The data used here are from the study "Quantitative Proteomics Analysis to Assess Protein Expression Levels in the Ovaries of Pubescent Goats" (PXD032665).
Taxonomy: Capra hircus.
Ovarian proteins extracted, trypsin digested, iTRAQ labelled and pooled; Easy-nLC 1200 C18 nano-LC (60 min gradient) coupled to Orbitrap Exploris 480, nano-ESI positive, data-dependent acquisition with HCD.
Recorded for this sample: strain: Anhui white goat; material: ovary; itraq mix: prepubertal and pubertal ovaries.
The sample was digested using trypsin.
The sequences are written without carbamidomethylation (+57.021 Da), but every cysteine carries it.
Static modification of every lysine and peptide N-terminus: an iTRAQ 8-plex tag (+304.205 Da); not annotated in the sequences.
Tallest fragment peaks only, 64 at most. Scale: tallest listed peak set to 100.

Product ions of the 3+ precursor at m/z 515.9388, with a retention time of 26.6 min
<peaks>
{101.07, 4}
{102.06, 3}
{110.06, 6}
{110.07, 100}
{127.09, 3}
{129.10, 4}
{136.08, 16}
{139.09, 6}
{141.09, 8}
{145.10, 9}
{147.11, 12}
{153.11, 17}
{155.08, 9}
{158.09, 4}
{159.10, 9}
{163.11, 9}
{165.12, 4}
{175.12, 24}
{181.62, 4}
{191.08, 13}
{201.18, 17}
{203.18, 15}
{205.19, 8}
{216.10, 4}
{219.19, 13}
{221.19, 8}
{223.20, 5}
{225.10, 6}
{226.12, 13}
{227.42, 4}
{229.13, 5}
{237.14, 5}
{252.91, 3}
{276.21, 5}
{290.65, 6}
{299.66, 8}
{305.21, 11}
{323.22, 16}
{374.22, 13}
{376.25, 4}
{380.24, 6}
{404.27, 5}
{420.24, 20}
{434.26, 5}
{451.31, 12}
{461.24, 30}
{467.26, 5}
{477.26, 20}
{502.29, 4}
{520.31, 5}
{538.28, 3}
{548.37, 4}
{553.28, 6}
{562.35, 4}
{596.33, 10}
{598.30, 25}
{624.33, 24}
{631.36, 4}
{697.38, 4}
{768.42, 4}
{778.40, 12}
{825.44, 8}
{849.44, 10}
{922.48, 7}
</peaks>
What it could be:
* N[Deamidated]GFPGAVHSGAAR - 99%
Formula: C60[13C]7H104N21[15N]O20
Intensity explained: 54%
Backbone bonds with an ion: 9 of 12
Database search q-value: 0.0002
Protein match: Peroxisomal trans-2-enoyl-CoA reductase (PECR, A0A452G5B2)
Taxon: Capra hircus
Measured neutral mass: 1544.795 Da
Explained peaks: 175.12 = y1 +R, 461.24 = y5, 598.30 = y6 +H, 299.66 = y6²⁺, 697.38 = y7 +V, 768.42 = y8 +A, 825.44 = y9 +G, 922.48 = y10 +P, 420.24 = b1 +N[Deamidated], 477.26 = b2 +G, 624.33 = b3 +F, 778.40 = b5 +PG, 849.44 = b6 +A, 158.09 = y1-NH3, 229.13 = y2-NH3, 290.65 = y6-H2O²⁺, 596.33 = a3, 127.09 = internal PG-CO, 155.08 = internal PG, 216.10 = internal SGA, 225.10 = internal HS, 226.12 = internal PGA, 237.14 = internal VH, 110.07 = H immonium